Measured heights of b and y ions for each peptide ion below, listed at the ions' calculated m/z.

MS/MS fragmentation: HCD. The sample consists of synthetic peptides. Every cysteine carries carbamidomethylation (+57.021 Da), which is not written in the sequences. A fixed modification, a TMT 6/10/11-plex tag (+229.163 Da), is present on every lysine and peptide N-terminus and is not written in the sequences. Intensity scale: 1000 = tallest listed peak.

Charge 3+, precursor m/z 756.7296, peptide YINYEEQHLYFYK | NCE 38
- MZ = 376.276 rel_int = 600 ann = y1
- MZ = 393.234 rel_int = 300 ann = b1
- MZ = 506.318 rel_int = 260 ann = b2
- MZ = 539.339 rel_int = 630 ann = y2
- MZ = 550.311 rel_int = 30 ann = y6(2+)
- MZ = 620.361 rel_int = 550 ann = b3
- MZ = 653.817 rel_int = 290 ann = b8(2+)
- MZ = 686.407 rel_int = 670 ann = y3
- MZ = 710.359 rel_int = 130 ann = b9(2+)
- MZ = 783.424 rel_int = 420 ann = b4
- MZ = 791.891 rel_int = 20 ann = b10(2+)
- MZ = 849.471 rel_int = 1000 ann = y4
- MZ = 912.466 rel_int = 490 ann = b5
- MZ = 962.555 rel_int = 310 ann = y5
- MZ = 1041.509 rel_int = 470 ann = b6
- MZ = 1099.614 rel_int = 60 ann = y6
- MZ = 1169.568 rel_int = 580 ann = b7

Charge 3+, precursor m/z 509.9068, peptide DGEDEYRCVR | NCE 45
- MZ = 175.119 rel_int = 930 ann = y1
- MZ = 274.187 rel_int = 220 ann = y2
- MZ = 295.663 rel_int = 40 ann = y4(2+)
- MZ = 345.197 rel_int = 540 ann = b1
- MZ = 377.195 rel_int = 530 ann = y5(2+)
- MZ = 402.219 rel_int = 500 ann = b2
- MZ = 434.218 rel_int = 660 ann = y3
- MZ = 441.716 rel_int = 300 ann = y6(2+)
- MZ = 499.230 rel_int = 110 ann = y7(2+)
- MZ = 531.261 rel_int = 570 ann = b3
- MZ = 547.751 rel_int = 100 ann = b7(2+)
- MZ = 590.319 rel_int = 10 ann = y4
- MZ = 592.262 rel_int = 250 ann = y9(2+)
- MZ = 627.767 rel_int = 10 ann = b8(2+)
- MZ = 646.288 rel_int = 1000 ann = b4
- MZ = 677.301 rel_int = 20 ann = b9(2+)
- MZ = 753.382 rel_int = 10 ann = y5
- MZ = 775.331 rel_int = 230 ann = b5
- MZ = 938.394 rel_int = 70 ann = b6

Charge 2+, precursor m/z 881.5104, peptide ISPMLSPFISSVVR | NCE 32
- MZ = 175.119 rel_int = 290 ann = y1
- MZ = 274.187 rel_int = 30 ann = y2
- MZ = 343.254 rel_int = 1000 ann = b1
- MZ = 373.256 rel_int = 20 ann = y3
- MZ = 430.286 rel_int = 950 ann = b2
- MZ = 460.288 rel_int = 50 ann = y4
- MZ = 547.320 rel_int = 70 ann = y5
- MZ = 658.380 rel_int = 190 ann = b4
- MZ = 660.404 rel_int = 20 ann = y6
- MZ = 666.871 rel_int = 20 ann = y12(2+)
- MZ = 710.387 rel_int = 30 ann = y13(2+)
- MZ = 771.464 rel_int = 230 ann = b5
- MZ = 858.496 rel_int = 340 ann = b6
- MZ = 904.525 rel_int = 300 ann = y8
- MZ = 991.557 rel_int = 310 ann = y9
- MZ = 1102.617 rel_int = 140 ann = b8
- MZ = 1104.641 rel_int = 150 ann = y10
- MZ = 1215.701 rel_int = 70 ann = b9
- MZ = 1235.682 rel_int = 70 ann = y11
- MZ = 1302.733 rel_int = 50 ann = b10
- MZ = 1332.734 rel_int = 970 ann = y12
- MZ = 1389.765 rel_int = 70 ann = b11
- MZ = 1419.766 rel_int = 980 ann = y13
- MZ = 1488.833 rel_int = 50 ann = b12
- MZ = 1587.902 rel_int = 110 ann = b13

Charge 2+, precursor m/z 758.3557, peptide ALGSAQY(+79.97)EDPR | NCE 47
- MZ = 175.119 rel_int = 490 ann = y1
- MZ = 272.172 rel_int = 1000 ann = y2
- MZ = 301.207 rel_int = 190 ann = b1
- MZ = 414.291 rel_int = 60 ann = b2
- MZ = 471.313 rel_int = 60 ann = b3
- MZ = 558.345 rel_int = 70 ann = b4
- MZ = 629.382 rel_int = 30 ann = b5
- MZ = 757.441 rel_int = 30 ann = b6

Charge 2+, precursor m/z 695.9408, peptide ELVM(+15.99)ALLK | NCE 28
- MZ = 359.213 rel_int = 760 ann = b1
- MZ = 376.276 rel_int = 1000 ann = y1
- MZ = 472.297 rel_int = 720 ann = b2
- MZ = 489.360 rel_int = 520 ann = y2
- MZ = 571.365 rel_int = 930 ann = b3
- MZ = 602.444 rel_int = 360 ann = y3
- MZ = 673.481 rel_int = 480 ann = y4
- MZ = 718.401 rel_int = 280 ann = b4
- MZ = 789.438 rel_int = 230 ann = b5
- MZ = 820.516 rel_int = 390 ann = y5
- MZ = 902.522 rel_int = 220 ann = b6
- MZ = 919.585 rel_int = 260 ann = y6
- MZ = 1015.606 rel_int = 200 ann = b7
- MZ = 1032.669 rel_int = 200 ann = y7

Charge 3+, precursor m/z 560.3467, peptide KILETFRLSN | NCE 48
- MZ = 133.061 rel_int = 240 ann = y1
- MZ = 220.093 rel_int = 150 ann = y2
- MZ = 294.218 rel_int = 570 ann = b1(2+)
- MZ = 350.760 rel_int = 410 ann = b2(2+)
- MZ = 407.302 rel_int = 500 ann = b3(2+)
- MZ = 471.823 rel_int = 1000 ann = b4(2+)
- MZ = 522.347 rel_int = 590 ann = b5(2+)
- MZ = 587.428 rel_int = 130 ann = b1
- MZ = 595.881 rel_int = 240 ann = b6(2+)
- MZ = 636.346 rel_int = 70 ann = y5
- MZ = 700.512 rel_int = 50 ann = b2
- MZ = 737.394 rel_int = 110 ann = y6
- MZ = 942.639 rel_int = 60 ann = b4
- MZ = 979.521 rel_int = 110 ann = y8
- MZ = 1092.605 rel_int = 50 ann = y9

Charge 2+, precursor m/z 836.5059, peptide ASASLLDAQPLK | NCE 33
- MZ = 301.207 rel_int = 190 ann = b1
- MZ = 376.276 rel_int = 410 ann = y1
- MZ = 388.239 rel_int = 150 ann = b2
- MZ = 459.276 rel_int = 150 ann = b3
- MZ = 489.360 rel_int = 30 ann = y2
- MZ = 546.308 rel_int = 240 ann = b4
- MZ = 586.413 rel_int = 1000 ann = y3
- MZ = 659.393 rel_int = 280 ann = b5
- MZ = 714.471 rel_int = 100 ann = y4
- MZ = 772.477 rel_int = 210 ann = b6
- MZ = 785.508 rel_int = 420 ann = y5
- MZ = 887.504 rel_int = 580 ann = b7
- MZ = 900.535 rel_int = 170 ann = y6
- MZ = 958.541 rel_int = 180 ann = b8
- MZ = 1013.619 rel_int = 120 ann = y7
- MZ = 1086.599 rel_int = 370 ann = b9
- MZ = 1126.703 rel_int = 50 ann = y8
- MZ = 1183.652 rel_int = 10 ann = b10
- MZ = 1213.735 rel_int = 70 ann = y9
- MZ = 1284.772 rel_int = 30 ann = y10
- MZ = 1296.736 rel_int = 40 ann = b11
- MZ = 1371.804 rel_int = 50 ann = y11

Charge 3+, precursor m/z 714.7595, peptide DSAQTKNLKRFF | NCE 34
- MZ = 166.086 rel_int = 95 ann = y1
- MZ = 313.155 rel_int = 48 ann = y2
- MZ = 345.197 rel_int = 1000 ann = b1
- MZ = 432.229 rel_int = 167 ann = b2
- MZ = 469.256 rel_int = 119 ann = y3
- MZ = 503.266 rel_int = 190 ann = b3
- MZ = 527.324 rel_int = 48 ann = y6(2+)
- MZ = 545.319 rel_int = 119 ann = b6(2+)
- MZ = 602.340 rel_int = 143 ann = b7(2+)
- MZ = 631.325 rel_int = 190 ann = b4
- MZ = 732.373 rel_int = 71 ann = b5
- MZ = 756.477 rel_int = 119 ann = y8(2+)
- MZ = 820.506 rel_int = 167 ann = y9(2+)
- MZ = 826.514 rel_int = 119 ann = y4
- MZ = 837.511 rel_int = 143 ann = b9(2+)
- MZ = 856.025 rel_int = 119 ann = y10(2+)
- MZ = 899.541 rel_int = 881 ann = y11(2+)
- MZ = 939.598 rel_int = 71 ann = y5
- MZ = 1053.641 rel_int = 71 ann = y6

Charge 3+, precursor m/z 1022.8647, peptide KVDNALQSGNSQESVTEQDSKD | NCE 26
- MZ = 401.265 rel_int = 625 ann = b3(2+)
- MZ = 491.303 rel_int = 62 ann = y2
- MZ = 493.805 rel_int = 125 ann = b5(2+)
- MZ = 550.347 rel_int = 312 ann = b6(2+)
- MZ = 578.335 rel_int = 438 ann = y3
- MZ = 614.377 rel_int = 562 ann = b7(2+)
- MZ = 657.893 rel_int = 250 ann = b8(2+)
- MZ = 686.403 rel_int = 125 ann = b9(2+)
- MZ = 693.362 rel_int = 312 ann = y4
- MZ = 743.425 rel_int = 438 ann = b10(2+)
- MZ = 786.941 rel_int = 312 ann = b11(2+)
- MZ = 801.523 rel_int = 125 ann = b3
- MZ = 821.420 rel_int = 312 ann = y5
- MZ = 850.970 rel_int = 438 ann = b12(2+)
- MZ = 915.492 rel_int = 938 ann = b13(2+)
- MZ = 920.424 rel_int = 62 ann = y15(2+)
- MZ = 950.463 rel_int = 500 ann = y6
- MZ = 959.008 rel_int = 500 ann = b14(2+)
- MZ = 984.453 rel_int = 62 ann = y16(2+)
- MZ = 986.604 rel_int = 62 ann = b5
- MZ = 1008.542 rel_int = 688 ann = b15(2+)
- MZ = 1051.510 rel_int = 1000 ann = y7
- MZ = 1059.066 rel_int = 250 ann = b16(2+)
- MZ = 1099.688 rel_int = 125 ann = b6
- MZ = 1123.587 rel_int = 188 ann = b17(2+)
- MZ = 1150.579 rel_int = 188 ann = y8
- MZ = 1187.616 rel_int = 125 ann = b18(2+)
- MZ = 1227.746 rel_int = 188 ann = b7
- MZ = 1237.611 rel_int = 375 ann = y9
- MZ = 1245.130 rel_int = 188 ann = b19(2+)
- MZ = 1314.778 rel_int = 62 ann = b8
- MZ = 1366.654 rel_int = 188 ann = y10

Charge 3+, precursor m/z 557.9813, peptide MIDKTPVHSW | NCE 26
- MZ = 205.097 rel_int = 40 ann = y1
- MZ = 292.129 rel_int = 150 ann = y2
- MZ = 429.188 rel_int = 90 ann = y3
- MZ = 473.793 rel_int = 20 ann = b4(2+)
- MZ = 474.295 rel_int = 10 ann = b2
- MZ = 524.317 rel_int = 120 ann = b5(2+)
- MZ = 542.311 rel_int = 30 ann = y7(2+)
- MZ = 589.322 rel_int = 50 ann = b3
- MZ = 622.378 rel_int = 1000 ann = b7(2+)
- MZ = 625.309 rel_int = 20 ann = y5
- MZ = 690.907 rel_int = 330 ann = b8(2+)
- MZ = 734.423 rel_int = 30 ann = b9(2+)

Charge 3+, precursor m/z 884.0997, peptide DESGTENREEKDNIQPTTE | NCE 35
- MZ = 148.060 rel_int = 83 ann = y1
- MZ = 249.108 rel_int = 500 ann = y2
- MZ = 345.197 rel_int = 292 ann = b1
- MZ = 350.156 rel_int = 83 ann = y3
- MZ = 447.209 rel_int = 1000 ann = y4
- MZ = 474.240 rel_int = 208 ann = b2
- MZ = 559.767 rel_int = 42 ann = b8(2+)
- MZ = 561.272 rel_int = 83 ann = b3
- MZ = 575.267 rel_int = 125 ann = y5
- MZ = 618.293 rel_int = 125 ann = b4
- MZ = 624.289 rel_int = 42 ann = b9(2+)
- MZ = 688.810 rel_int = 125 ann = b10(2+)
- MZ = 719.341 rel_int = 83 ann = b5
- MZ = 802.394 rel_int = 125 ann = y7
- MZ = 848.383 rel_int = 375 ann = b6
- MZ = 867.439 rel_int = 125 ann = b11(2+)
- MZ = 901.958 rel_int = 42 ann = y13(2+)
- MZ = 924.952 rel_int = 584 ann = b12(2+)
- MZ = 962.426 rel_int = 42 ann = b7
- MZ = 981.974 rel_int = 125 ann = b13(2+)
- MZ = 1017.003 rel_int = 42 ann = y15(2+)
- MZ = 1089.030 rel_int = 167 ann = y17(2+)
- MZ = 1102.545 rel_int = 125 ann = b15(2+)
- MZ = 1247.570 rel_int = 208 ann = b9

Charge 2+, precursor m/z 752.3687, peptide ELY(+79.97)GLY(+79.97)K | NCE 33
- MZ = 359.213 rel_int = 1000 ann = b1
- MZ = 376.276 rel_int = 490 ann = y1
- MZ = 472.297 rel_int = 510 ann = b2
- MZ = 573.266 rel_int = 50 ann = y6(2+)
- MZ = 619.305 rel_int = 270 ann = y2
- MZ = 715.327 rel_int = 390 ann = b3
- MZ = 732.389 rel_int = 110 ann = y3
- MZ = 772.348 rel_int = 140 ann = b4
- MZ = 789.411 rel_int = 600 ann = y4
- MZ = 885.432 rel_int = 220 ann = b5
- MZ = 1032.441 rel_int = 230 ann = y5
- MZ = 1128.462 rel_int = 140 ann = b6
- MZ = 1145.525 rel_int = 280 ann = y6

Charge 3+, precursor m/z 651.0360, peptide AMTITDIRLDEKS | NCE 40
- MZ = 301.207 rel_int = 200 ann = b1
- MZ = 432.248 rel_int = 140 ann = b2
- MZ = 463.308 rel_int = 80 ann = y2
- MZ = 488.785 rel_int = 30 ann = y6(2+)
- MZ = 533.295 rel_int = 200 ann = b3
- MZ = 545.327 rel_int = 1000 ann = y7(2+)
- MZ = 566.323 rel_int = 20 ann = b8(2+)
- MZ = 592.350 rel_int = 140 ann = y3
- MZ = 646.380 rel_int = 90 ann = b4
- MZ = 680.379 rel_int = 50 ann = b10(2+)
- MZ = 707.377 rel_int = 80 ann = y4
- MZ = 747.427 rel_int = 40 ann = b5
- MZ = 760.430 rel_int = 10 ann = y11(2+)
- MZ = 820.461 rel_int = 90 ann = y5
- MZ = 825.950 rel_int = 20 ann = y12(2+)
- MZ = 862.454 rel_int = 320 ann = b6
- MZ = 975.538 rel_int = 10 ann = b7